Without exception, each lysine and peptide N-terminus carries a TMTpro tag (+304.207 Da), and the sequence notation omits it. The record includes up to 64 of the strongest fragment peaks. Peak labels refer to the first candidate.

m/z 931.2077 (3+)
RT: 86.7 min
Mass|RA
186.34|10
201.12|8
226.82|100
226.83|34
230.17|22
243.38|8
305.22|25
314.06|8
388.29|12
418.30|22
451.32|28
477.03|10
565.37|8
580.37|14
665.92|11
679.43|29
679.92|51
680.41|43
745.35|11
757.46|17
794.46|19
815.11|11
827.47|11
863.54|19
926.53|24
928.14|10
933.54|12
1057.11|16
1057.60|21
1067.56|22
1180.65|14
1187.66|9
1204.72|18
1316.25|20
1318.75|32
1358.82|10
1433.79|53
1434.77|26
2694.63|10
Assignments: tag ion at 305.22 | b1 at 418.30 | y1 at 451.32 | b2 at 565.37 | y2 at 580.37 | y3 at 679.43 | b6^2+ at 679.92 | b3 at 680.41 | y4 at 794.46 | b4 at 827.47 | b5 at 926.53 | y12^2+ at 933.54 | b14^2+ at 1057.11 | y7 at 1067.56 | y8 at 1180.65 | y16^2+ at 1187.66 | b6 at 1358.82 | y11 at 1433.79
Sequence: IFDFVKPGVITGDDVQ[+0.9840]K [secure]
Mods: deamidation on Q16; Chemical formula: C111[13C]21H210N22[15N]6O36; Monoisotopic mass: 2790.5989 Da; Bonds covered: 12 of 16; Stretches of unproven order: P7-V9, T11-D13

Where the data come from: Enzymatic digestion was performed using trypsin. The peptides were measured on Orbitrap Fusion Lumos.